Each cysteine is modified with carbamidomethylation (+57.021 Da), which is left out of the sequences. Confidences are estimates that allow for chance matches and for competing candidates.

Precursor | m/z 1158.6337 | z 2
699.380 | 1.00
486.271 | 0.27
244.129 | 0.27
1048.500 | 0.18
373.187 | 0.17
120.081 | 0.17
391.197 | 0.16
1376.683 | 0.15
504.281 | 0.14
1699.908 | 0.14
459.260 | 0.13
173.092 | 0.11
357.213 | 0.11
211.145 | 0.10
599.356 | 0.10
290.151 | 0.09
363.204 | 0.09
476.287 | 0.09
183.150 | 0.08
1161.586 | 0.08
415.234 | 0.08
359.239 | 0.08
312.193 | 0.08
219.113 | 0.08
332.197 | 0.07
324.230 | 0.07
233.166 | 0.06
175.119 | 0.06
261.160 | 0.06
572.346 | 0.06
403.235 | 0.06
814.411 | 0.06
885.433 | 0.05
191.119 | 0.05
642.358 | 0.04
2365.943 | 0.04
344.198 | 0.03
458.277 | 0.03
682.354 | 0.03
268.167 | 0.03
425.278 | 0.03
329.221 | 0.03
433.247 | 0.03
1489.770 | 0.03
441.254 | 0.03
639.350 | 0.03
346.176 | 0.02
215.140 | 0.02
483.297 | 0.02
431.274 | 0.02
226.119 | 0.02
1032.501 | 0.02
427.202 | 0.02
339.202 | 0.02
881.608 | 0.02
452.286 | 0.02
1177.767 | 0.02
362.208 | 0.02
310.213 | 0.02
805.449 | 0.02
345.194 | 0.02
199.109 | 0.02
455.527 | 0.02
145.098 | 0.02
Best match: TAAFLLPILSQIYADGPGEALR
Confidence: 99%
Other candidates: none
PTMs: none | Calculated monoisotopic mass: 2315.2525 Da | Bonds covered: 15 of 21 | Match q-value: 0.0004 | Taxon: Mus musculus | Neutral mass: 2315.253 Da | Residues whose order the peaks leave open: T1-A2, P7-I8, S10-Q11, P17-E19, A20-L21
What each peak is: y_1 = 175.119, y_3 = 359.239, y_6 = 642.358, y_7 = 699.380, y_8 = 814.411, y_9 = 885.433, y_10 = 1048.500, y_11 = 1161.586, y_13 = 1376.683, y_14 = 1489.770, y_16 = 1699.908, b_2 = 173.092, b_3 = 244.129, b_4 = 391.197, b_5 = 504.281, y_7-17 = 682.354, b_3-18 = 226.119, b_4-18 = 373.187, b_5-18 = 486.271, b_6-18 = 599.356, a_2 = 145.098, a_4 = 363.204, a_5 = 476.287, internal LP-28 = 183.150, internal AF-28 = 191.119, internal LP = 211.145, internal AF = 219.113, internal FL-28 = 233.166, internal FL = 261.160, internal AAF = 290.151, internal LLP = 324.230, internal AFL = 332.197, internal AAFL = 403.235, immonium F = 120.081

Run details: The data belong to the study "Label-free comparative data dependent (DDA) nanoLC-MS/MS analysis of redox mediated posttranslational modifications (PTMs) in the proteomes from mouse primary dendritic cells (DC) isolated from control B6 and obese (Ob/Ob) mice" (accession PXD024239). The sample derives from Mus musculus. Protease for the digest: trypsin. Acquisition instrument: Q Exactive HF.